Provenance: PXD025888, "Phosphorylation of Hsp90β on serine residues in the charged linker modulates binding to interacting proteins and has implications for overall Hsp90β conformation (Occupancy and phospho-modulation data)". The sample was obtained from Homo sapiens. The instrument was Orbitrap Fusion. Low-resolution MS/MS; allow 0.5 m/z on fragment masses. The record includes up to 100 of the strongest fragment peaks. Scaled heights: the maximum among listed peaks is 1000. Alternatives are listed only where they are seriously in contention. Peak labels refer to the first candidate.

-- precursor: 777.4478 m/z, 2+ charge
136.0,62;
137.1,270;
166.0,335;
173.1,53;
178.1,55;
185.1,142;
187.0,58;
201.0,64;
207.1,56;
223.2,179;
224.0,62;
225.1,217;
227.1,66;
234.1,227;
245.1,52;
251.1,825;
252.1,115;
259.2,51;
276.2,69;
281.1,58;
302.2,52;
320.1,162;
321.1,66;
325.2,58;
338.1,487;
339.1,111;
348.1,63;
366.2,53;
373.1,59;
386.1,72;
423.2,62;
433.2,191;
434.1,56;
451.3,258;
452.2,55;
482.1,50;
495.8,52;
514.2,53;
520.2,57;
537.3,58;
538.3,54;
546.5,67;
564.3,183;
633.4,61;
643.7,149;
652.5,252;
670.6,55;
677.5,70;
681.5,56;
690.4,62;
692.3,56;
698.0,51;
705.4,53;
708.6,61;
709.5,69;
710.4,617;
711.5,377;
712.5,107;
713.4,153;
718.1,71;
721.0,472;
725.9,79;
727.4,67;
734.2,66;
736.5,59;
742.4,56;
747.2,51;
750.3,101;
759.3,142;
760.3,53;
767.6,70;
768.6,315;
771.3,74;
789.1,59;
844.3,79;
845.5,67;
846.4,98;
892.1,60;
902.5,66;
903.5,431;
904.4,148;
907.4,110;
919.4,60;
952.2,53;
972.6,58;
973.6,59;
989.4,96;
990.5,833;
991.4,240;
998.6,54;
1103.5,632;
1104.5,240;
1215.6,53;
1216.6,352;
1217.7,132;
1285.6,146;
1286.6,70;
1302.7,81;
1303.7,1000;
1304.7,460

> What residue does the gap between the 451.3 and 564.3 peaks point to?
The two peaks differ by 113.0; this matches leucine or isoleucine (L/I), residue mass 113.1.

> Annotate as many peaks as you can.
185.1 y1; 386.1 y4; 514.2 y5; 710.4 y7; 846.4 y8; 903.5 y9; 990.5 y10; 495.8 y10^2+; 1103.5 y11; 1216.6 y12; 1303.7 y13; 652.5 y13^2+; 721.0 y14^2+; 251.1 b2; 338.1 b3; 451.3 b4; 564.3 b5; 225.1 y2-17; 281.1 y3-18; 692.3 y7-18; 972.6 y10-18; 973.6 y10-17; 1285.6 y13-18; 234.1 b2-17; 320.1 b3-18; 433.2 b4-18; 633.4 b6-18; 690.4 b7-18; 223.2 a2; 768.6 precursor-18^2+; 434.1 b4-18 iso1; 452.2 b4 iso1; 904.4 y9 iso1; 991.4 y10 iso1; 1104.5 y11 iso1; 1217.7 y12 iso1; 1304.7 y13 iso1

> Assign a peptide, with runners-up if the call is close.
IHSLLSGK[+8.0142]PVQSGGR[+10.0083]
How sure: firm
Competing matches: nothing close

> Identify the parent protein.
mRNA export factor GLE1 (GLE1, Q53GS7), residues 448 to 462.

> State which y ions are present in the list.
y1, y4, y5, y7, y8, y9, y10, y11, y12, y13 and y14.

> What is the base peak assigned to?
m/z 1303.7 is y13: the last 13 residues (SLLSGKPVQSGGR), charge 1+.

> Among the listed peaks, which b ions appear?
b2, b3, b4 and b5.